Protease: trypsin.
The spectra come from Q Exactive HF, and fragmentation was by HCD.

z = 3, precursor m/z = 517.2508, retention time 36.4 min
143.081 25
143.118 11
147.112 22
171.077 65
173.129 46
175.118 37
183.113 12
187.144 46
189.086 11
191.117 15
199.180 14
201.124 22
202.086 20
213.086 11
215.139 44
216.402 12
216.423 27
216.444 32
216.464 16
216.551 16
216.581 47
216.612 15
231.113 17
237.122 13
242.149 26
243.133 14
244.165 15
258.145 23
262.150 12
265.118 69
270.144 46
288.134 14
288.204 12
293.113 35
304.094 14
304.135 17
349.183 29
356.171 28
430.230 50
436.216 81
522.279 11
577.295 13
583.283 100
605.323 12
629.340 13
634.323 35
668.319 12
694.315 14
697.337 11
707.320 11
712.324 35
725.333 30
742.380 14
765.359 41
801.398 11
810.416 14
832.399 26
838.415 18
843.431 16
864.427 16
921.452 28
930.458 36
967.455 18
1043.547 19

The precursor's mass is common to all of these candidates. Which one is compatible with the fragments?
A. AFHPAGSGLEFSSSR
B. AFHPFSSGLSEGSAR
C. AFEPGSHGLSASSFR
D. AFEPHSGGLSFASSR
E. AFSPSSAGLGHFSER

A

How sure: confident
Assignments: 175.118 = y1+ | 191.117 = a2+ | 258.145 = internal SGL | 262.150 = y2+ | 349.183 = y3+ | 356.171 = b3+ | 436.216 = y4+ | 583.283 = y5+ | 668.319 = b7+ | 694.315 = y6-H2O+ | 697.337 = a8+ | 707.320 = b8-H2O+ | 712.324 = y6+ | 725.333 = b8+ | 838.415 = b9+ | 864.427 = y8-H2O+ | 967.455 = b10+
Probable co-eluting peptide: YETLISTHESTIR (3+, m/z 517.27): 288.204 = y2+ | 293.113 = b2+ | 605.323 = y5+ | 742.380 = y6+ | 843.431 = y7+ | 930.458 = y8+ | 1043.547 = y9+